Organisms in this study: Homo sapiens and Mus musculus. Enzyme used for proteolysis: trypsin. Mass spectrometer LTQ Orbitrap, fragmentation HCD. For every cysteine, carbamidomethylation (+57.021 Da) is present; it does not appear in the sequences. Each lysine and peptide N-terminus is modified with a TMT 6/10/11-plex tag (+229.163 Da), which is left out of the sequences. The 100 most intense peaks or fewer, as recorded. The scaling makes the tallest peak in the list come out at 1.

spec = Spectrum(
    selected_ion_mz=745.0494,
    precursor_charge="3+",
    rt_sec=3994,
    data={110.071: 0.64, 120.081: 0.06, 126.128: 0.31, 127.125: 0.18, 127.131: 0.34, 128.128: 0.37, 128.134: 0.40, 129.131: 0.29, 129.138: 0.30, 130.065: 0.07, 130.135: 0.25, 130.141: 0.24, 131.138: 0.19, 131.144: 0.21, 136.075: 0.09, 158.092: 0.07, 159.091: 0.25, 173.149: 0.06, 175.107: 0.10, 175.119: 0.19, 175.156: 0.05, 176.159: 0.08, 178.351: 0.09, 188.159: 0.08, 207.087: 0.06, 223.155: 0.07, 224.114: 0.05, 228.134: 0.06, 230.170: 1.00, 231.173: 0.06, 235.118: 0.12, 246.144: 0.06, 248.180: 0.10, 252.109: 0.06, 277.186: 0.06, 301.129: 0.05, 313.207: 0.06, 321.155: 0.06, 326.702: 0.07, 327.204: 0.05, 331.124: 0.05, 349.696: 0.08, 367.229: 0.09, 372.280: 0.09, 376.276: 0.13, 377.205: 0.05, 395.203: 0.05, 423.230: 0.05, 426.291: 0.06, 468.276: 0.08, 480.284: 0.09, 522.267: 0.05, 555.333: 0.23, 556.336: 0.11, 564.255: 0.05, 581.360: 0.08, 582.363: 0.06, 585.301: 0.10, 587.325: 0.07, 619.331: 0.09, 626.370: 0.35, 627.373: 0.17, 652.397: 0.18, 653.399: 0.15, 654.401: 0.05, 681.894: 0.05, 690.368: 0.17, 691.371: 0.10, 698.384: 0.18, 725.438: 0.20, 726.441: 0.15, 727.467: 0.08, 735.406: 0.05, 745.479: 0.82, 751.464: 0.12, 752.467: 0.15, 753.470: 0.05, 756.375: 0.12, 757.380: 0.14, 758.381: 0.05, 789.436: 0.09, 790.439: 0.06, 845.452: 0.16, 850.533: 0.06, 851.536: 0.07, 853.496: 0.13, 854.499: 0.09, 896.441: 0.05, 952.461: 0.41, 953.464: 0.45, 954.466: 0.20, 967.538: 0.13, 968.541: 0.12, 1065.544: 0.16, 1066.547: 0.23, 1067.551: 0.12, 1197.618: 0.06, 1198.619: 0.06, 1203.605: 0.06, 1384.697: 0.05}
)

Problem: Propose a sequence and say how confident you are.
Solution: {"M(ox)IEAVQNHIGSLNWGYR": "firm"}

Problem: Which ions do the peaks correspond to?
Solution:
110.071	imm(H)
126.128	tag reporter
127.125	tag reporter
127.131	tag reporter
128.128	tag reporter
128.134	tag reporter
129.131	tag reporter
129.138	tag reporter
130.135	tag reporter
130.141	tag reporter
131.138	tag reporter
131.144	tag reporter
136.075	imm(Y)
158.092	y1-17
159.091	imm(W)
175.119	y1
230.170	tag ion
231.173	tag ion isotope
321.155	y2-17
377.205	b1
395.203	y3
426.291	b2-64
555.333	b3-64
556.336	b3-64 isotope
564.255	y4-17
619.331	b3
626.370	b4-64
627.373	b4-64 isotope
690.368	b4
691.371	b4 isotope
725.438	b5-64
726.441	b5-64 isotope
789.436	b5
790.439	b5 isotope
853.496	b6-64
854.499	b6-64 isotope
952.461	y8
953.464	y8 isotope
954.466	y8 2nd isotope
967.538	b7-64
968.541	b7-64 isotope
1065.544	y9